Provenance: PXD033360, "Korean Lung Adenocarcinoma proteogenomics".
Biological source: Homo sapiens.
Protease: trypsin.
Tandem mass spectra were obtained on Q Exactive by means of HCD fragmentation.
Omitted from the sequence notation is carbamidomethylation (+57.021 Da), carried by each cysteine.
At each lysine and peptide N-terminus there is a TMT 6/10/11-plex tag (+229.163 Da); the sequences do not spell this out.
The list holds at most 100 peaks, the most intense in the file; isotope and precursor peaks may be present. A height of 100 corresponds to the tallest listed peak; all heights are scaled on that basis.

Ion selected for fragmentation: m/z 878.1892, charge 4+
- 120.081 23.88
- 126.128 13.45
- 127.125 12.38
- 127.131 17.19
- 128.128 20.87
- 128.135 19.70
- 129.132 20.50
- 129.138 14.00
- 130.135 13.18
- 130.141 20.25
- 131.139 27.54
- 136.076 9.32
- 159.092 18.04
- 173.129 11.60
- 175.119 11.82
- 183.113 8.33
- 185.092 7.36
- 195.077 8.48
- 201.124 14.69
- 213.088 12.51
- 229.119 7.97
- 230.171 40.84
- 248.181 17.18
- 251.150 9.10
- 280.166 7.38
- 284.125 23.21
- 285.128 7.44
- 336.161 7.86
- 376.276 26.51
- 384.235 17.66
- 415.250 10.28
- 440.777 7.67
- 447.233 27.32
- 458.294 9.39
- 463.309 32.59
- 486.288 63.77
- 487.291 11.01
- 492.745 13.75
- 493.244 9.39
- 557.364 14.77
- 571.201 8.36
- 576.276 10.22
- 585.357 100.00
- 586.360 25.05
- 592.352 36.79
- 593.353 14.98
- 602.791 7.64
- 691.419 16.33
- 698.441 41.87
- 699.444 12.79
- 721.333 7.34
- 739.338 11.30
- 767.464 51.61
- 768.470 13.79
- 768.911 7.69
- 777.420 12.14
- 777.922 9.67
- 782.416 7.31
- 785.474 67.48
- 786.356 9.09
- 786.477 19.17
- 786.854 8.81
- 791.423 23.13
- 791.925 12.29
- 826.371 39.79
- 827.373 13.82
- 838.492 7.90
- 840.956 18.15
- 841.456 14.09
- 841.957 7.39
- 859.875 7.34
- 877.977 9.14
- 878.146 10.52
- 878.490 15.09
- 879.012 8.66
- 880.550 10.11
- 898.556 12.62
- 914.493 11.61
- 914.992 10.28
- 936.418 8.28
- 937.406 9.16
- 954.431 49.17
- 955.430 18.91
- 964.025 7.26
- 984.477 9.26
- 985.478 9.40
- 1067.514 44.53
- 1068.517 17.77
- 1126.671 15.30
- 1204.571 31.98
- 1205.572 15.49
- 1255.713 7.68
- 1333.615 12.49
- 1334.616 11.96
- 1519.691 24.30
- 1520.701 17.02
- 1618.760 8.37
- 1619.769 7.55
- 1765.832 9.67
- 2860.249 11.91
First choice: AGGAVLSILDEM(ox)ENVFVWEHLQSYEGQSR
Reliability: secure, 99%
Chemical formula: C152[13C]4H238N39[15N]O50S | Theoretical neutral mass: 3508.7136 Da | Precursor error: +4.0 ppm | Bonds covered: 20 of 28 | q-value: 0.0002 | Protein match: C-type mannose receptor 2 (MRC2, Q9UBG0) | Precursor neutral mass: 3508.728 Da | Residues the ladder does not order: A1-G3, L9-D10, M12-V15, G26-S28
Assignments: 175.12 -> y1+ +R | 447.23 -> y4+ +GQS | 576.28 -> y5+ +E | 739.34 -> y6+ +Y | 826.37 -> y7+ +S | 954.43 -> y8+ +Q | 1067.51 -> y9+ +L | 1204.57 -> y10+ +H | 602.79 -> y10++ | 1333.62 -> y11+ +E | 1519.69 -> y12+ +W | 1618.76 -> y13+ +V | 1765.83 -> y14+ +F | 415.25 -> b3+ +AGG | 486.29 -> b4+ +A | 585.36 -> b5+ +V | 698.44 -> b6+ +L | 785.47 -> b7+ +S | 898.56 -> b8+ +I | 1126.67 -> b10+ +LD | 1255.71 -> b11+ +E | 721.33 -> y6-H2O+ | 936.42 -> y8-H2O+ | 937.41 -> y8-NH3+ | 767.46 -> b7-H2O+ | 880.55 -> b8-H2O+ | 458.29 -> a4+ | 557.36 -> a5+ | 173.13 -> int(LS-CO) | 183.11 -> int(LS-H2O) | 201.12 -> int(LS) | 229.12 -> int(LD) | 251.15 -> int(HL) | 120.08 -> imm(F) | 136.08 -> imm(Y) | 159.09 -> imm(W) | 230.17 -> intact tag | 126.13 -> tag reporter | 127.13 -> tag reporter | 127.13 -> tag reporter | 128.13 -> tag reporter | 128.14 -> tag reporter | 129.13 -> tag reporter | 129.14 -> tag reporter | 130.14 -> tag reporter | 130.14 -> tag reporter | 131.14 -> tag reporter | 487.29 -> b4+ 13C | 586.36 -> b5+ 13C | 699.44 -> b6+ 13C | 768.47 -> b7-H2O+ 13C | 786.48 -> b7+ 13C | 827.37 -> y7+ 13C | 955.43 -> y8+ 13C | 1068.52 -> y9+ 13C | 1205.57 -> y10+ 13C | 1334.62 -> y11+ 13C | 1520.70 -> y12+ 13C | 1619.77 -> y13+ 13C